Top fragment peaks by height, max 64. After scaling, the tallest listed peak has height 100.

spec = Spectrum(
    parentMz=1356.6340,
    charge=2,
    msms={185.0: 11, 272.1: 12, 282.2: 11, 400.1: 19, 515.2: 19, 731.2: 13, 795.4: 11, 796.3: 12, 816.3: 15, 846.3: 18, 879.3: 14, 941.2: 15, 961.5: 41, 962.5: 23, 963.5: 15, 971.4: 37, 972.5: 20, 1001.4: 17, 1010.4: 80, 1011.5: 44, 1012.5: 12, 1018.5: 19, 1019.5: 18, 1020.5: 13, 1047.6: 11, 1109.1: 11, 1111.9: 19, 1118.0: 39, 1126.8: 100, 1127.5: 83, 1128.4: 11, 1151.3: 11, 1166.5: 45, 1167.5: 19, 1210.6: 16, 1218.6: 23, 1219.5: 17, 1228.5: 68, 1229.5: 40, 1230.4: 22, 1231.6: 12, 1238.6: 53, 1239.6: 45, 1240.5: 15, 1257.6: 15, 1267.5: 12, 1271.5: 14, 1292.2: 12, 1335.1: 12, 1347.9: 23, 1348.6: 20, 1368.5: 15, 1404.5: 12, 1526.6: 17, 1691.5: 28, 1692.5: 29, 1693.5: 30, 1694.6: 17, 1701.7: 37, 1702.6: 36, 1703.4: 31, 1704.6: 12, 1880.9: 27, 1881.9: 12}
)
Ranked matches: no peptide assigned

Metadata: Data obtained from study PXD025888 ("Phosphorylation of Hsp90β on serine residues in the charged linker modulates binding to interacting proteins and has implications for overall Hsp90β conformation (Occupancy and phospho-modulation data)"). The sample comes from Homo sapiens. What were the spectra measured on? Orbitrap Fusion. Fragments were measured at unit resolution, so match them within 0.5 m/z.